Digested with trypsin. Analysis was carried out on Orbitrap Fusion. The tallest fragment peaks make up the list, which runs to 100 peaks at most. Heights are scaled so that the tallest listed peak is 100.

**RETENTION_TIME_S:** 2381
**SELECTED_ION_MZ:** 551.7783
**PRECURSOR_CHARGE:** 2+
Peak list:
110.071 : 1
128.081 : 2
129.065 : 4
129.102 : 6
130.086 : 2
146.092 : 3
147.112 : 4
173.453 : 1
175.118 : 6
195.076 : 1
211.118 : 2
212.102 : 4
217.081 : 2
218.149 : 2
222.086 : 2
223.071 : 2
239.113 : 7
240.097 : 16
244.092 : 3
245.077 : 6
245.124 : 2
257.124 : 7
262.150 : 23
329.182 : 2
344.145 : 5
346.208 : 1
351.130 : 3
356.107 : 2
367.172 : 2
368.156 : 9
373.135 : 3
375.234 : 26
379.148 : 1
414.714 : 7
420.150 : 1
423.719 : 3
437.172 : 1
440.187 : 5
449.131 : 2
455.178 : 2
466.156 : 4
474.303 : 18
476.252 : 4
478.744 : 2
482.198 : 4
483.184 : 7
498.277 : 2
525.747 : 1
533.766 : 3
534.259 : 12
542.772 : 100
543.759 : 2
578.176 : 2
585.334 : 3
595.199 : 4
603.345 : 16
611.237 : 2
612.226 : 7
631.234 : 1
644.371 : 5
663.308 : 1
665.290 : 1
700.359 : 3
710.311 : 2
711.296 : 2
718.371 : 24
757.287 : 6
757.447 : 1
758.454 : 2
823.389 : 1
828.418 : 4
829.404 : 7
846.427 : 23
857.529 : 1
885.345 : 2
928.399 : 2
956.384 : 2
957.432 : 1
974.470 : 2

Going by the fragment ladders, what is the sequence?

The neutral mass calculated from the precursor m/z 551.7783 and charge 2+ is 1101.542 Da.

With water plus a proton (19.018) as the starting point, the y ladder from the C-terminus reads:
y1 175.118: +156.100 = R
y2 262.150: +87.032 = S
y3 375.234: +113.084 = L/I
y4 474.303: +99.069 = V
y5 603.345: +129.042 = E
y6 718.371: +115.026 = D
y7 846.427: +128.056 = Q
Subtract the last y ion from the whole peptide (MH+): 256.12 = possibly Q + Q

These steps get as far as {256.12}QDEVLSR, leaving the gaps open. L = Leu or Ile.

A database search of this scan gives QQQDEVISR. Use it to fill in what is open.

The gap of 256.12 is QQ, calculated 256.117.
Its calculated mass is 1101.541 Da, and the precursor gives 1101.542.

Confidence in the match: 0.99
Explained peaks: y1 175.118, y2 262.150, y3 375.234, y4 474.303, y5 603.345, y6 718.371, y7 846.427, y7^2 423.719, b2 257.124, y2-17 245.124, y5-18 585.334, y6-18 700.359, y7-18 828.418, y7-17 829.404, y7-18^2 414.714, y8-18^2 478.744, b2-18 239.113, b2-17 240.097, b3-18 367.172, b3-17 368.156, b4-18 482.198, b4-17 483.184, b5-18 611.237, b5-17 612.226, b6-18 710.311, b6-17 711.296, b7-18 823.389, precursor-18^2 542.772, int. DE-28 217.081, int. QD 244.092, int. DE 245.077, int. DEV 344.145, int. QDE 373.135